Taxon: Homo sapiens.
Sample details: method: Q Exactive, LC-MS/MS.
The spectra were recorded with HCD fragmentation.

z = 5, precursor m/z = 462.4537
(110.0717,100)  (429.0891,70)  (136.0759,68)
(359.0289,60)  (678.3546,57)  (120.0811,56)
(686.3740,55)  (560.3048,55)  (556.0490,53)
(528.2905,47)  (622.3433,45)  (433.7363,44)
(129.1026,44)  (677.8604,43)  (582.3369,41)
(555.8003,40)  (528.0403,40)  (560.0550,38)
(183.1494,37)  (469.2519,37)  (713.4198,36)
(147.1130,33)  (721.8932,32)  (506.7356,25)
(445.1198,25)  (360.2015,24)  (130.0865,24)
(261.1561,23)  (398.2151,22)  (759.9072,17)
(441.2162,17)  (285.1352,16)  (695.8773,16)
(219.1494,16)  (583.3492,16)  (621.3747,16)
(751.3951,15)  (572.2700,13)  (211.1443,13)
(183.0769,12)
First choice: AQEVLRRTPLYDFHLAHGGK
Match probability: 90%
Mods: none | Chemical formula: C104H162N32O28 | Explained intensity: 39% | Bonds covered: 7 of 19 | From protein: Aminomethyltransferase, mitochondrial (AMT, P48728) | Position in protein: 29-48 | Organism: Homo sapiens | Neutral mass: 2307.232 Da | Residues the ladder does not order: A1-D12
Assigned peaks: 147.11 = y1 | 261.16 = y3 | 398.22 = y4 | 469.25 = y5 | 582.34 = y6 | 360.20 = y7++ | 433.74 = y8++ | 721.89 = b12++ | 129.10 = y1-H2O | 130.09 = y1-NH3 | 183.08 = b2-NH3 | 110.07 = Imm-H | 120.08 = Imm-F | 136.08 = Imm-Y